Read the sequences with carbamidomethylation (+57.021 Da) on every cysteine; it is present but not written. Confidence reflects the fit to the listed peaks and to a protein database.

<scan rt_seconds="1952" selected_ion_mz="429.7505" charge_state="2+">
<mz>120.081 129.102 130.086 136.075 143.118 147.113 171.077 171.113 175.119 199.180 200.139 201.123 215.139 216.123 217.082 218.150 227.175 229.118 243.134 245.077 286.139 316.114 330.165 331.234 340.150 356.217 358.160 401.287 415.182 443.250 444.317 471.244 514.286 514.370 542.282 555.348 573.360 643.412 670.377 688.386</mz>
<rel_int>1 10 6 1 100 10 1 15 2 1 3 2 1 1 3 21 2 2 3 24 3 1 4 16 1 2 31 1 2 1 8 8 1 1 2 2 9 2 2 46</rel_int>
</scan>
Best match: GLDEIIAK
Chance of being right: 0.99
Not ruled out: none
Chemical formula: C38H67N9O13; Monoisotopic mass: 857.4858 Da; Error: +0.7 ppm; Share of listed intensity explained: 94%; Bonds covered: 6 of 7; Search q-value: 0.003; Precursor neutral mass: 857.486 Da; Cleavage: one end was not made by the enzyme; Order not shown by the fragments: G1-L2
Annotated peaks: 147.11 = y1; 218.15 = y2; 331.23 = y3; 444.32 = y4; 573.36 = y5; 688.39 = y6; 171.11 = b2; 286.14 = b3; 415.18 = b4; 129.10 = y1-H2O; 130.09 = y1-NH3; 200.14 = y2-H2O; 201.12 = y2-NH3; 555.35 = y5-H2O; 670.38 = y6-H2O; 143.12 = a2; 199.18 = int(II-CO); 215.14 = int(EI-CO); 217.08 = int(DE-CO); 227.18 = int(II); 229.12 = int(LD); 243.13 = int(EI); 245.08 = int(DE); 340.15 = int(LDE-H2O); 356.22 = int(EII); 358.16 = int(LDE); 471.24 = int(LDEI)

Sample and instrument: The sample derives from Homo sapiens. Recorded for this sample: material: right atrium biopsy; clinical group: mitral valve regurgitation; fraction: 4. Digestion of the proteins employed trypsin. The spectra come from Q Exactive, and fragmentation was by HCD.